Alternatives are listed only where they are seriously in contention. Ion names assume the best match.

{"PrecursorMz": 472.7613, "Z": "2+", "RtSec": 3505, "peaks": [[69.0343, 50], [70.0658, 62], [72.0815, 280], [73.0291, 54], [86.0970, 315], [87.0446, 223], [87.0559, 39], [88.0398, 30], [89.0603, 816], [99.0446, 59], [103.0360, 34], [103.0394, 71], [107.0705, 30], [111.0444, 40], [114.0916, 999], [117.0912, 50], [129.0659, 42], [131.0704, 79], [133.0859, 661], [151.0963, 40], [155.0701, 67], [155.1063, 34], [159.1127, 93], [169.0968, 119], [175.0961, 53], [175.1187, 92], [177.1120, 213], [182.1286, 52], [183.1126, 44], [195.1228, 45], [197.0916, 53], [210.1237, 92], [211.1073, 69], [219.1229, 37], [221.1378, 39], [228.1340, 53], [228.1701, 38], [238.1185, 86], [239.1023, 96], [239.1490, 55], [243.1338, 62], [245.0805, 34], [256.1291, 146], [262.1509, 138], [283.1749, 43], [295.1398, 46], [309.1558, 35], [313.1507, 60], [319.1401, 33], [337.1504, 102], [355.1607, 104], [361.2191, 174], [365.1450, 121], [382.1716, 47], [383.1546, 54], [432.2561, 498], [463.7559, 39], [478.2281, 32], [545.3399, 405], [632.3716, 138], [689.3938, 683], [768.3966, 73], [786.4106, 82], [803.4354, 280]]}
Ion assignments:
V immonium 72.0815
L/I immonium 86.0970
N immonium 87.0559
a1 114.0916
y1 175.1187
a2 228.1340
b2-H2O 238.1185
b2-NH3 239.1023
b2 256.1291
y2 262.1509
b3-H2O 295.1398
b3 313.1507
y3 361.2191
b4-H2O 382.1716
b4-NH3 383.1546
y4 432.2561
prec-H2O 2+ 463.7559
y5 545.3399
y6 632.3716
y7 689.3938
y8-NH3 786.4106
y8 803.4354
Peptide: (+42.01)-VNGSLAVSR - high, 99%
Calculated mass: 943.5087 Da
Precursor mass error: -0.7 ppm
Neutral mass: 943.508 Da
Order not fixed by the main ion series: none

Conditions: Sample from Homo sapiens. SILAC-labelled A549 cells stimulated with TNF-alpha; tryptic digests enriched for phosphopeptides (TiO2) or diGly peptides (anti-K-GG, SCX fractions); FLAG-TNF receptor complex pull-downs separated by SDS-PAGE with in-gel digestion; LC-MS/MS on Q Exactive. The digestion used trypsin. Fragmentation used: HCD.